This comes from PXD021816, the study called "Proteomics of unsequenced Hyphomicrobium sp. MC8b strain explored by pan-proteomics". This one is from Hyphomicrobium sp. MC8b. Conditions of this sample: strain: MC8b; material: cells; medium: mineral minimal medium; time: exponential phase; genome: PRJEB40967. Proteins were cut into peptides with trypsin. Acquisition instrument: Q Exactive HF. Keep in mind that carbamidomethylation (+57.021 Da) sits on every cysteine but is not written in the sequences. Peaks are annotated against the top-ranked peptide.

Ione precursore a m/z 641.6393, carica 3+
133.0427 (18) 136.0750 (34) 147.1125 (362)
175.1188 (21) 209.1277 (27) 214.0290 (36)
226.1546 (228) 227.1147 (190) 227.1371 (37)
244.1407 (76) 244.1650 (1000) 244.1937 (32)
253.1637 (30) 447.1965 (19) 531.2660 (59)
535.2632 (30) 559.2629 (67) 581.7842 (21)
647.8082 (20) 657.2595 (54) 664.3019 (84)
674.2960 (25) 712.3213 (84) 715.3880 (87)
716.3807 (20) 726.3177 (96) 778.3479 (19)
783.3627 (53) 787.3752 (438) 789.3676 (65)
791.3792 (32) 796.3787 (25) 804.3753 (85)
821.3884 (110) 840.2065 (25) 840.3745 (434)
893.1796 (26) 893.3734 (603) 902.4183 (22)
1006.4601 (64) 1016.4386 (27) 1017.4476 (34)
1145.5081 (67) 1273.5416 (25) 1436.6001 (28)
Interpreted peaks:
147.1125,y1
244.1650,y2
244.1407,b2
535.2632,b5
664.3019,b6
778.3479,b7
893.3734,b8
447.1965,b8^2
1006.4601,b9
581.7842,b10^2
726.3177,b12^2
840.3745,b14^2
226.1546,y2-18
227.1371,y2-17
227.1147,b2-17
559.2629,IRCE internal
133.0427,imm C(cam)
136.0750,imm Y
Top candidate: SRYGAENDIRCEIDPK (firm, 99%)
Molecular formula: C79H127N25O29S | Precursor mass error: +0.4 ppm | Cleavages seen: 10 of 15 | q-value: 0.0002 | Measured neutral mass: 1921.896 Da